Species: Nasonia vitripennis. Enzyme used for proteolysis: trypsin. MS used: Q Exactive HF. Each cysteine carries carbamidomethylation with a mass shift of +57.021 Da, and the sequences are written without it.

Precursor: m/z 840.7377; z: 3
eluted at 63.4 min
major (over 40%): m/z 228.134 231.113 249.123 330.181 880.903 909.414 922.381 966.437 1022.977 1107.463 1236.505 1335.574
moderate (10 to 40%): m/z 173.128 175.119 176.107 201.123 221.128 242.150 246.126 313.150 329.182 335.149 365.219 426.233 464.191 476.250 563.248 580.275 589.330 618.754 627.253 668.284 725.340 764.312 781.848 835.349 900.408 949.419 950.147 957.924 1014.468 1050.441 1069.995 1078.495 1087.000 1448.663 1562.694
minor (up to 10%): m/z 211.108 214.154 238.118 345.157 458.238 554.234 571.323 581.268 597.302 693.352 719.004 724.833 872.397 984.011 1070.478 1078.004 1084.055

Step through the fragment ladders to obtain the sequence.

Neutral mass 2519.191 Da (precursor m/z 840.7377, 3+).

Series: y; read from: C-terminus; start: water plus a proton (19.018):
y1 175.119: +156.101 = R
y2 335.149: +160.030 = C(+57.02)
y3 464.191: +129.042 = E
y4 627.253: +163.062 = Y
y5 764.312: +137.059 = H
y6 835.349: +71.037 = A
y7 922.381: +87.032 = S
y8 1050.441: +128.060 = Q
y9 1107.463: +57.022 = G
y10 1236.505: +129.042 = E
y11 1335.574: +99.069 = V
y12 1448.663: +113.089 = L/I
y13 1562.694: +114.031 = N
Subtracting the last y ion from MH+: 957.50 = an unread stretch

The b series goes from the N-terminus, and its starting value is a proton (1.007):
b2 249.123: +248.116 = possibly F + T (order not shown)
b4 476.250: +227.127 = possibly A + R, or L/I + N, or Q + V (order not shown)
b5 589.330: +113.080 = L/I

Across the two ladders, b 589.330 to the complement of y 1562.694: 369.18 = an unread stretch

Sequence with mass gaps: <248.116><227.127>L<369.18>NLVEGQSAHYECR. L stands for leucine or isoleucine, which have the same mass.

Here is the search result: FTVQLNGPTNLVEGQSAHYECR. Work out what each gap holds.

248.116 = FT (calculated 248.116)
227.127 = VQ (calculated 227.127)
369.18 = NGPT (calculated 369.165)
Calculated mass 2519.186 Da; observed 2519.191 Da.

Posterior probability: 0.99
Peaks accounted for:
- 1236.505: y10
- 909.414: y16^2
- 1107.463: y9
- 966.437: y17^2
- 1335.574: y11
- 231.113: b2-H2O
- 228.134: int. VQ
- 1022.977: y18^2
- 330.181: b3-H2O
- 249.123: b2
- 880.903: y15^2
- 922.381: y7
- 627.253: y4
- 764.312: y5
- 221.128: a2
- 957.924: y17-NH3^2
- 1078.495: y19-NH3^2
- 335.149: y2
- 476.250: b4
- 835.349: y6
- 464.191: y3
- 1014.468: y18-NH3^2
- 329.182: int. TVQ
- 1448.663: y12
- 618.754: y10^2
- 173.128: int. TV-CO
- 1050.441: y8
- 668.284: y11^2
- 589.330: b5
- 313.150: int. PTN
- 426.233: int. PTNL
- 175.119: y1
- 781.848: y13^2
- 201.123: int. TV
- 242.150: int. QL
- 1087.000: y19^2
- 900.408: y16-H2O^2
- 725.340: y12^2+i
- 1562.694: y13
- 571.323: b5-H2O
- 872.397: y15-NH3^2
- 214.154: int. QL-CO
- 1078.004: y19-H2O^2
- 724.833: y12^2
- 458.238: b4-H2O
- 554.234: y9^2